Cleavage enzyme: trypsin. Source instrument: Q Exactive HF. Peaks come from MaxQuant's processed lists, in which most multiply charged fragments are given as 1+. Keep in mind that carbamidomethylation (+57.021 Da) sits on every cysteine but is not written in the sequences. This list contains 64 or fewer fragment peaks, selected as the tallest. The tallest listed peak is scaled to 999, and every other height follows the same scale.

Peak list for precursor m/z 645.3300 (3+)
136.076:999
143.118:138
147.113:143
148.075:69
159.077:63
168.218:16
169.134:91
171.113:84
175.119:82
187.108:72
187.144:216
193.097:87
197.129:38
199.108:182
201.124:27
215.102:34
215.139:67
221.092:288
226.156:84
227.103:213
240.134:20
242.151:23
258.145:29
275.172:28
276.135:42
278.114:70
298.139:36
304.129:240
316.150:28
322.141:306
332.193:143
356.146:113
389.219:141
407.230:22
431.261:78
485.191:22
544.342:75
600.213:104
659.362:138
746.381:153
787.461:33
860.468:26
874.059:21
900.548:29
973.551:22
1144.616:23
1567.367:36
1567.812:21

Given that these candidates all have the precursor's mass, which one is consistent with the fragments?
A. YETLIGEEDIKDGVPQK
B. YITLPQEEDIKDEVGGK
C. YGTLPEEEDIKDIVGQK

Candidate C. Ion matches (b and y): 2 for A, 1 for B and 11 for C.

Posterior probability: 0.99
What each peak is:
| m/z | ion |
|---|---|
| 147.11 | y1 +K |
| 275.17 | y2 +Q |
| 332.19 | y3 +G |
| 431.26 | y4 +V |
| 544.34 | y5 +I |
| 659.36 | y6 +D |
| 787.46 | y7 +K |
| 900.55 | y8 +I |
| 1144.62 | y10 +ED |
| 221.09 | b2 +YG |
| 322.14 | b3 +T |
| 258.15 | y2-NH3 |
| 304.13 | b3-H2O |
| 193.10 | a2 |
| 159.08 | int. GT |
| 187.14 | int. TL-CO |
| 197.13 | int. TL-H2O |
| 199.11 | int. PE-CO |
| 215.14 | int. TL |
| 227.10 | int. PE |
| 356.15 | int. PEE |
| 485.19 | int. PEEE |
| 600.21 | int. PEEED |
| 136.08 | Y immonium |